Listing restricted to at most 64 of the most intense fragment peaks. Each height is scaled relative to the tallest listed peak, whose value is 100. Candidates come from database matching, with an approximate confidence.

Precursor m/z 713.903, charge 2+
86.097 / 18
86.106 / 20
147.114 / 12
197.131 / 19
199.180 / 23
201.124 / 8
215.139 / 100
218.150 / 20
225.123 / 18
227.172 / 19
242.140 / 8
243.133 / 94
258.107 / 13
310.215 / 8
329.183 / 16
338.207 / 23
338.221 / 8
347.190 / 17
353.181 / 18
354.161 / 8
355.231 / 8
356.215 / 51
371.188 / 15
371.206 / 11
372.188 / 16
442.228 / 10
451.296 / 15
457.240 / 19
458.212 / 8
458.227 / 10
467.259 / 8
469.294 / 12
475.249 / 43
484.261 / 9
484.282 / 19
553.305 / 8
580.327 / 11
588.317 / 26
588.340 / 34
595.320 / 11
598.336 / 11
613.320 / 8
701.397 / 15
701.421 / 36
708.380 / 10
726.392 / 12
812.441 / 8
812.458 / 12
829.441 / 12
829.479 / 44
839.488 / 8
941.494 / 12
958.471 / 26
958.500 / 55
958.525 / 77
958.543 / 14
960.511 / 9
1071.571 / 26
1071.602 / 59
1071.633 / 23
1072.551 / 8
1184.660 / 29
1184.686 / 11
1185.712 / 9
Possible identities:
  ELLLEQILQEAK 0.99
Modifications: none
Elemental formula: C64H111N15O21
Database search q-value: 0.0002
Neutral mass: 1425.791 Da
Fragment annotation: 86.097 [immonium L/I] | 147.114 [y1] | 201.124 [y2-NH3] | 215.139 [a2] | 218.150 [y2] | 225.123 [b2-H2O] | 243.133 [b2] | 258.107 [int. EQ] | 329.183 [y3-H2O] | 338.207 [b3-H2O] | 347.190 [y3] | 355.231 [int. QIL] | 356.215 [b3] | 442.228 [int. LQEA] | 451.296 [b4-H2O] | 457.240 [y4-H2O] | 458.227 [y4-NH3] | 469.294 [b4] | 475.249 [y4] | 580.327 [b5-H2O] | 588.340 [y5] | 598.336 [b5] | 701.421 [y6] | 708.380 [b6-H2O] | 726.392 [b6] | 812.458 [y7-NH3] | 829.479 [y7] | 839.488 [b7] | 941.494 [y8-NH3] | 958.525 [y8] | 1071.602 [y9] | 1184.686 [y10]

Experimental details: Conditions of this sample: organism: Helicobacter pylori. Peptides were generated by digestion with trypsin.